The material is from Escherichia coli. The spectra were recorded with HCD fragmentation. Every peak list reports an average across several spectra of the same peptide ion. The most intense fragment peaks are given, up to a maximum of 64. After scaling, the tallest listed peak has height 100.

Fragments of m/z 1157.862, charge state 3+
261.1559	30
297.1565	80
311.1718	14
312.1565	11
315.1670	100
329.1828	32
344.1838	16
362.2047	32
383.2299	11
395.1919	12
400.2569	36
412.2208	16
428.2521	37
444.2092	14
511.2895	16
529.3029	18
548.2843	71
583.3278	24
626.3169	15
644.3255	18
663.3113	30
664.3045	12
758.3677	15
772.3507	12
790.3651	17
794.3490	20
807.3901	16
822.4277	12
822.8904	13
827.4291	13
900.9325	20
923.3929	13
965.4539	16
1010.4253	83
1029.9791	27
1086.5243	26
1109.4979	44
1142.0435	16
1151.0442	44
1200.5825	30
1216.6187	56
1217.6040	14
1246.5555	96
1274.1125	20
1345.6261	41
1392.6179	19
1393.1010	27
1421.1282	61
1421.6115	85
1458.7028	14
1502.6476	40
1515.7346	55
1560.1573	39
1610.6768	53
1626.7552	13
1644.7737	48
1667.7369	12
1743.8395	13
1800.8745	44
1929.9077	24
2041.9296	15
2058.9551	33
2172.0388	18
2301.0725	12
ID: TNLTDYGC(+57.02)FVEIEEGVEGLVHVSEMDWTNK
How sure: 99%
PTMs: carbamidomethylation on C8
Monoisotopic mass: 3470.5646 Da
Bonds covered: 22 of 29
From protein: Small ribosomal subunit protein bS1 (rpsA, P0AG67)
Stretches of unproven order: T1-L3, T4-C8, N29-K30
Matched peaks: 261.1559 = y2 | 311.1718 = b3-H2O | 312.1565 = b3-NH3 | 329.1828 = b3 | 362.2047 = y3 | 412.2208 = b4-H2O | 444.2092 = int. NLTD | 548.2843 = y4 | 663.3113 = y5 | 664.3045 = y11-H2O^2 | 758.3677 = y13^2 | 794.3490 = y6 | 822.8904 = y14^2 | 900.9325 = y16^2 | 923.3929 = y7 | 965.4539 = y17^2 | 1010.4253 = y8 | 1029.9791 = y18^2 | 1086.5243 = y19^2 | 1109.4979 = y9 | 1142.0435 = y20-H2O^2 | 1151.0442 = y20^2 | 1200.5825 = y21^2 | 1246.5555 = y10 | 1274.1125 = y22^2 | 1345.6261 = y11 | 1458.7028 = y12 | 1515.7346 = y13 | 1626.7552 = y14-H2O | 1644.7737 = y14 | 1743.8395 = y15 | 1800.8745 = y16 | 1929.9077 = y17 | 2041.9296 = y18-NH3 | 2058.9551 = y18 | 2172.0388 = y19 | 2301.0725 = y20